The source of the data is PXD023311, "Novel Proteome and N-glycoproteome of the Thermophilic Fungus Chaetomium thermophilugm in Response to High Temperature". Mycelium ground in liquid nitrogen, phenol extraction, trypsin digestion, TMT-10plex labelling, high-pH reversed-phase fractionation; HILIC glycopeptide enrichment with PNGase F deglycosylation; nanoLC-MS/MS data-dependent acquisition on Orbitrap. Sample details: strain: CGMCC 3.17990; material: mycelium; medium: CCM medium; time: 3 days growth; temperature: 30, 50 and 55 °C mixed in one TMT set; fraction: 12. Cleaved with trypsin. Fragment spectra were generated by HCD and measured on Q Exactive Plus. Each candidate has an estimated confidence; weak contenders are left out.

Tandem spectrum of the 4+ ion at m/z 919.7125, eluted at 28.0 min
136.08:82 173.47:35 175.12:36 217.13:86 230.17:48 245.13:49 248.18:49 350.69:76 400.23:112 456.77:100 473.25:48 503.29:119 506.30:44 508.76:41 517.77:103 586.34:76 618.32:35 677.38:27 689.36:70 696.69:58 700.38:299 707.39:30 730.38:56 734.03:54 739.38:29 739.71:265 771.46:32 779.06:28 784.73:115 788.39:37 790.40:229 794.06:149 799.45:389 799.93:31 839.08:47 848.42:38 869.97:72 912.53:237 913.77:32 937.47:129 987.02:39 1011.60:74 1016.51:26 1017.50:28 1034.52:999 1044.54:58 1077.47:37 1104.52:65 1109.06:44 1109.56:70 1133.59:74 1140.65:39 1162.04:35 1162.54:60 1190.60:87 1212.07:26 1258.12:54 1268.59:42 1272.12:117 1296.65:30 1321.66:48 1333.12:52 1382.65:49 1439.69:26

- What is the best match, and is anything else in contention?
  1. (tmt)-ENINVLVENVDNRPHDEYYVPFTADQLSR 0.99

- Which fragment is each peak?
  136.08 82 imm(Y)
173.47 35 ?
175.12 36 y1
217.13 86 int. PF-28
230.17 48 cleaved tag
245.13 49 int. PF
248.18 49 ?
350.69 76 ?
400.23 112 ?
456.77 100 ?
473.25 48 b2
503.29 119 y4
506.30 44 ?
508.76 41 y9-18(2+)
517.77 103 y9(2+)
586.34 76 b3
618.32 35 y5
677.38 27 ?
689.36 70 y6
696.69 58 b16(3+)
700.38 299 b4
707.39 30 ?
730.38 56 ?
734.03 54 ?
739.38 29 ?
739.71 265 b17(3+)
771.46 32 a5
779.06 28 ?
784.73 115 ?
788.39 37 ?
790.40 229 y7
794.06 149 b18(3+)
799.45 389 b5
799.93 31 ?
839.08 47 ?
848.42 38 b19(3+)
869.97 72 b13(2+)
912.53 237 b6
913.77 32 ?
937.47 129 y8
987.02 39 b15(2+)
1011.60 74 b7
1016.51 26 y9-18
1017.50 28 y9-17
1034.52 999 y9
1044.54 58 b16(2+)
1077.47 37 ?
1104.52 65 y18(2+)
1109.06 44 b17(2+)
1109.56 70 b17(2+)+i
1133.59 74 y10
1140.65 39 b8
1162.04 35 y19(2+)
1162.54 60 y19(2+)+i
1190.60 87 b18(2+)
1212.07 26 ?
1258.12 54 ?
1268.59 42 y21(2+)
1272.12 117 b19(2+)
1296.65 30 y11
1321.66 48 b20(2+)
1333.12 52 y22(2+)
1382.65 49 y23(2+)
1439.69 26 ?

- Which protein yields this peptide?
  Dolichyl-diphosphooligosaccharide--protein glycosyltransferase subunit 1 (CTHT_0057180, G0SCG8, Chaetomium thermophilum), residues 50 to 78.

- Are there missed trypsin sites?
  No.